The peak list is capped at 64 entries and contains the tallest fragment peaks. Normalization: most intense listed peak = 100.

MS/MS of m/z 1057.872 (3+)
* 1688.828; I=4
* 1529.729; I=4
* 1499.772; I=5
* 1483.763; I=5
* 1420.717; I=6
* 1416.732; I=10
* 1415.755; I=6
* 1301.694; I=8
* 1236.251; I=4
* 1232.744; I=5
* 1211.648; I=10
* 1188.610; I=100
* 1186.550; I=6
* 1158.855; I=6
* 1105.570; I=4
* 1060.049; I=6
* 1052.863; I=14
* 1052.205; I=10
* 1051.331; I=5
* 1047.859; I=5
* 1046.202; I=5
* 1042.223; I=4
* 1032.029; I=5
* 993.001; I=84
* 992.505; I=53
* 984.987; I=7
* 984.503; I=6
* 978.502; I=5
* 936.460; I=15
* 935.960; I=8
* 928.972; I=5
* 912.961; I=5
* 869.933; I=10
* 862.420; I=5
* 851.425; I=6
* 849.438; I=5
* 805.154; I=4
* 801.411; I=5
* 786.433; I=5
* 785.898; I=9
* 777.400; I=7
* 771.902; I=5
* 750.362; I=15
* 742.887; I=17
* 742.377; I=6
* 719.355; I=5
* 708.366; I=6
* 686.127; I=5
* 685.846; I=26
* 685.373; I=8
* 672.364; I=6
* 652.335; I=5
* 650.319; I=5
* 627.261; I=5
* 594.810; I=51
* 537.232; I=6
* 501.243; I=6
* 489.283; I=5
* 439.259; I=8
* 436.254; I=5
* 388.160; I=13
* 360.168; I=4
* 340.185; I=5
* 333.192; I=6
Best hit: DSLSSHNQFGILALSWNIPELVNM(+15.99)GVWK (0.99)
Modified residues: oxidation on M24 | Chemical formula: C144H219N37O42S | Monoisotopic mass: 3170.5859 Da | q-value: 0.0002 | Measured neutral mass: 3170.594 Da
Fragment annotation: y2 +WK (333.192), y4 +GV (489.283), y6 +NM(+15.99) (750.362), y7 +V (849.438), y10 +PEL (1188.610), y10^2+ (594.810), y11 +I (1301.694), y12 +N (1415.755), y12^2+ (708.366), y13^2+ +W (801.411), y14 +S (1688.828), b6 (627.261), b10^2+ (537.232), b11 +I (1186.550), b12^2+ +L (650.319), b13^2+ +A (685.846), b14 +L (1483.763), b14^2+ (742.377), b15^2+ +S (785.898), b17^2+ +WN (935.960), b18^2+ +I (992.505), b16-H2O^2+ (869.933), b19-H2O^2+ (1032.029), precursor-NH3^3+ (1052.205), int(IPE) (340.185), int(SWN) (388.160), int(PELV) (439.259), int(LSWN) (501.243), b17^2+ 13C (936.460), b18^2+ 13C (993.001)

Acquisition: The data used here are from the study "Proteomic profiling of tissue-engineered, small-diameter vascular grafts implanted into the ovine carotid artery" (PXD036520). Derived from Ovis aries. Enzyme used for proteolysis: trypsin. Instrument used: timsTOF Pro.